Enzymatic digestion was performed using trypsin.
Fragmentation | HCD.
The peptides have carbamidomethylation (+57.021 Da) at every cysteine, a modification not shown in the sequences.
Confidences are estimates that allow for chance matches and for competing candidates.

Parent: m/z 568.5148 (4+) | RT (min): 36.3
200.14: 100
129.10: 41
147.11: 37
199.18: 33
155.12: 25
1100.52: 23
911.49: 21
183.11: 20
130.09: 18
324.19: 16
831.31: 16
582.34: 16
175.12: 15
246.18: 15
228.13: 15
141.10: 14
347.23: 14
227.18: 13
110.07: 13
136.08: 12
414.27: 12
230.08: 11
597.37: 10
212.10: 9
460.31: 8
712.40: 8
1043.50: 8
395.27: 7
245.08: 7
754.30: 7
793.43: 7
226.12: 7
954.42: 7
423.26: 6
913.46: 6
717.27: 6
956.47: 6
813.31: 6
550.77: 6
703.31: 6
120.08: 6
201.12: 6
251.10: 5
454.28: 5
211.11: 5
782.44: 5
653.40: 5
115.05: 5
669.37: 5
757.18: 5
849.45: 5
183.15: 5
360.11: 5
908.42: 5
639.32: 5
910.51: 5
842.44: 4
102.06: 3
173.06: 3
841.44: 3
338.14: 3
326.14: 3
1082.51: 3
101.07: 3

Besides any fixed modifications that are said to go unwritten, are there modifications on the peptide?
Modifications to report: none.

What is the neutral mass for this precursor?
That works out to 2270.030 Da: (m/z − 1.00728) × 4.

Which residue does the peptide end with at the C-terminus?
K, that is, lysine.

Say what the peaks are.
147.11 -> y1 +K, 347.23 -> y3 +SL, 460.31 -> y4 +L, 597.37 -> y5 +H, 712.40 -> y6 +D, 841.44 -> y7 +E, 956.47 -> y8 +D, 1043.50 -> y9 +S, 1100.52 -> y10 +G, 550.77 -> y10^2, 228.13 -> b2 +NI, 129.10 -> y1-H2O, 130.09 -> y1-NH3, 1082.51 -> y10-H2O, 211.11 -> b2-NH3, 200.14 -> a2, 230.08 -> GGD internal, 360.11 -> DED internal, 102.06 -> imm E, 110.07 -> imm H

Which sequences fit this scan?
  NIGGDEDDKNIGSDEDHLSLK | 99%

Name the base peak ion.
Peak at m/z 200.14, assigned a2: the first 2 residues (NI), charge 1+, minus CO.

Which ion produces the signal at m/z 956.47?
Ion y8 is the peak at m/z 956.47: the last 8 residues (DEDHLSLK), charge 1+.